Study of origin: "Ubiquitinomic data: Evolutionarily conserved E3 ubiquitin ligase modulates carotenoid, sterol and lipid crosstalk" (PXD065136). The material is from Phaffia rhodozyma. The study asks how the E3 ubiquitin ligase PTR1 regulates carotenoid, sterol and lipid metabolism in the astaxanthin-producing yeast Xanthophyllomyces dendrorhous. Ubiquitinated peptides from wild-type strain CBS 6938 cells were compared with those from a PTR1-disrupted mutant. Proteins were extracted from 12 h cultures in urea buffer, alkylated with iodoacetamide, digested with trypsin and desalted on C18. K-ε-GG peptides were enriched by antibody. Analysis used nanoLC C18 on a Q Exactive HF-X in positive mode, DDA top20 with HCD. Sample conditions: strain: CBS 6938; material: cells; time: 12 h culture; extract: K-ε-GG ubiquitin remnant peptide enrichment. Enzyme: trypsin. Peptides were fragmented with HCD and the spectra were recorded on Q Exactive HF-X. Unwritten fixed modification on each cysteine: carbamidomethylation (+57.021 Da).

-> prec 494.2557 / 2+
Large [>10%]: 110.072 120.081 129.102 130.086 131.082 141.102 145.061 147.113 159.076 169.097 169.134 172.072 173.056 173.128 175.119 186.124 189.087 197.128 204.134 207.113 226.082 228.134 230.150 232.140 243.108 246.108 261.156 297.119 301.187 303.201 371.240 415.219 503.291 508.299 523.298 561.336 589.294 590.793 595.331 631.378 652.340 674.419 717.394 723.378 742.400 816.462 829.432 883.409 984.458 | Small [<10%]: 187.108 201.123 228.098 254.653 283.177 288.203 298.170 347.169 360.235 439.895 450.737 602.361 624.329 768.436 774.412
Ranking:
- SASFSHPVR 0.99
Mods: none; Precursor error: +3.5 ppm; Matched intensity: 32%; Backbone bonds with an ion: 7 of 8; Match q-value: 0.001; Observed mass: 986.497 Da; Order taken from the database: P7-V8
Annotation:
mz,ion
110.072,H immonium
120.081,F immonium
131.082,a2
159.076,b2
175.119,y1
228.098,b3-18
246.108,b3
254.653,y4^2
298.170,y5^2
371.240,y3
415.219,y7^2
450.737,y8^2
508.299,y4
595.331,y5
742.400,y6
829.432,y7